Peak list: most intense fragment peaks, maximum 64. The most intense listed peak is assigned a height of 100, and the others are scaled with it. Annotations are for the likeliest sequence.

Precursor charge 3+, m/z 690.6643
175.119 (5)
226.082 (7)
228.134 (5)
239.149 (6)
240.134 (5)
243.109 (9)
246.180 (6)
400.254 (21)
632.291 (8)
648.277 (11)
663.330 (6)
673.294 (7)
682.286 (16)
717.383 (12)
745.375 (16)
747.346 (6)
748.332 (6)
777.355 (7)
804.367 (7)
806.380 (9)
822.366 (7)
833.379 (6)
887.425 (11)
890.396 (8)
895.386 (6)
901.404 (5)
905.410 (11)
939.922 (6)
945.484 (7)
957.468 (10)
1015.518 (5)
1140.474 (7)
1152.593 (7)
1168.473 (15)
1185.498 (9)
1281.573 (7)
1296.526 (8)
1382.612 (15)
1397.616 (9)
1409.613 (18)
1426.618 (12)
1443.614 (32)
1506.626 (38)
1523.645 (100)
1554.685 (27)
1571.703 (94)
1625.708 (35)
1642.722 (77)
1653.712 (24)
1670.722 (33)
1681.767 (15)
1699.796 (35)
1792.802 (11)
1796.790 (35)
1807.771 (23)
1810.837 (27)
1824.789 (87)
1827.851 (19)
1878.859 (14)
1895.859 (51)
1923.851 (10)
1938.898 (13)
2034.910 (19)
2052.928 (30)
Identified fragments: y2 +VK at 246.180, y4 +PG at 400.254, y13 at 1571.703, y14 +K at 1699.796, y15 +Q at 1827.851, b2 +NQ at 243.109, b9 at 1168.473, b10 +Q at 1296.526, b11 +L at 1409.613, b12 +N at 1523.645, b13 +F at 1670.722, b15 +PG at 1824.789, b16 +V at 1923.851, y13-NH3 at 1554.685, y13-H2O++ at 777.355, y14-H2O at 1681.767, y15-NH3 at 1810.837, y16-NH3 at 1938.898, b2-NH3 at 226.082, b12-NH3 at 1506.626, b13-NH3 at 1653.712, b15-NH3 at 1807.771, a9 at 1140.474, a13 at 1642.722, a15 at 1796.790, a16 at 1895.859, internal LN at 228.134
ID: NQQKPYNQEQLNFPGVK, carrying a potassium ion in place of a proton (+37.956 Da) at an undetermined site
Match confidence: fairly confident, 90%

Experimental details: Conditions of this sample: organism: Cuerna striata; material: spermatostyles (pooled from several males); extract: SDS-PAGE gel slice, in-gel tryptic digest; fraction: gel slice 2. Proteolytic enzyme: trypsin. The instrument in this experiment was Orbitrap Fusion Lumos.